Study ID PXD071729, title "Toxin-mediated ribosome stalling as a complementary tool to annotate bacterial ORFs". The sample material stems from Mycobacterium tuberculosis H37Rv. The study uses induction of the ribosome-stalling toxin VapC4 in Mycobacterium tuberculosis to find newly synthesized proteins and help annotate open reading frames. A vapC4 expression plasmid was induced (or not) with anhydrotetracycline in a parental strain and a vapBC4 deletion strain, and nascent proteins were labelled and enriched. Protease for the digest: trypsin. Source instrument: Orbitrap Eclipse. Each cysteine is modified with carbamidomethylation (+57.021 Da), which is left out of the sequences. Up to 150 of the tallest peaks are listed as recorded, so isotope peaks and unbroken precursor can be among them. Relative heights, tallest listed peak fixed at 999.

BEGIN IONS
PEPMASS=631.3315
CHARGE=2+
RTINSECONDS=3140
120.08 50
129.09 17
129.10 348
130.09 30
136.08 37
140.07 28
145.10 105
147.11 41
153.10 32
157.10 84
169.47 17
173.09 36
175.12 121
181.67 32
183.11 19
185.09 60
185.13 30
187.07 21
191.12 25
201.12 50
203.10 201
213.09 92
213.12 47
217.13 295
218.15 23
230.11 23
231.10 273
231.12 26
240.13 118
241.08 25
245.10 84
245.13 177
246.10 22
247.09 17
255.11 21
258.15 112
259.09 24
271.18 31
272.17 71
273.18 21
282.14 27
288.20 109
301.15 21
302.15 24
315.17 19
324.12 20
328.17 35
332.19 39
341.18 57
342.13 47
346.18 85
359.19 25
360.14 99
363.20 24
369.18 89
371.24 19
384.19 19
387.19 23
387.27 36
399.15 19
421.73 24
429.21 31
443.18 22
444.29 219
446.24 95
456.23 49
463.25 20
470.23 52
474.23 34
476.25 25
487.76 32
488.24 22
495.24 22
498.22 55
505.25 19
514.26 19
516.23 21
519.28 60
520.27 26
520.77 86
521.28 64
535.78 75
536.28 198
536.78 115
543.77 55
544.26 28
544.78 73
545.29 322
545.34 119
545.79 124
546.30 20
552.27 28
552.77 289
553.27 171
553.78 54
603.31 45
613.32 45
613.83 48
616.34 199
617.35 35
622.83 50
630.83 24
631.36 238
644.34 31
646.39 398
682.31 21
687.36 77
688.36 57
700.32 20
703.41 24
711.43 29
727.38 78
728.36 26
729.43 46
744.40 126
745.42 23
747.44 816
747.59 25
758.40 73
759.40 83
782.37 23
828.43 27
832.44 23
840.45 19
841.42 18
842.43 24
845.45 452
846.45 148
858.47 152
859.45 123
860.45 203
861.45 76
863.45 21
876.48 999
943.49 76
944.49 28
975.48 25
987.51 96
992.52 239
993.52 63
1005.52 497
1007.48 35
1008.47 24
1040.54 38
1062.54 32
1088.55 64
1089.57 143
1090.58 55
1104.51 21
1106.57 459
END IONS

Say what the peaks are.
y1 +K at 147.11, y2 +A at 218.15, y3 +N at 332.19, y4 +N at 446.24, y6 +AV at 616.34, y7 +Q at 744.40, y8 +T at 845.45, y9 +F at 992.52, y10 +P at 1089.57, y10²⁺ at 545.29, b2 +TA at 173.09, y1-H2O at 129.10, y1-NH3 at 130.09, y2-NH3 at 201.12, y3-NH3 at 315.17, y4-NH3 at 429.21, y7-NH3 at 727.38, y8-NH3 at 828.43, y9-NH3 at 975.48, y9-H2O²⁺ at 487.76, y9-NH3²⁺ at 488.24, y10-H2O²⁺ at 536.28, a2 at 145.10, int TQA at 301.15, int PFT-H2O at 328.17, int PFT at 346.18, int PFTQ at 474.23, int PFTQAV at 644.34, immonium F at 120.08, y10-H2O²⁺ M+1 at 536.78, y10²⁺ M+1 at 545.79, y6 M+1 at 617.35, y8 M+1 at 846.45, y9 M+1 at 993.52, y10 M+1 at 1090.58

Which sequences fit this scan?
{"TAPFTQAVNNAK": "99%"}
Apparently also in the isolation window: GVTEETTTGVLR [z=2] - b2 at 157.10, y1 at 175.12, b3 at 258.15, y2 at 288.20, b4 at 387.19, y3 at 387.27, y4 at 444.29, b5 at 516.23, y5 at 545.34, y6 at 646.39, y7 at 747.44, y8 at 876.48, y9 at 1005.52, b11 at 1088.55, y10 at 1106.57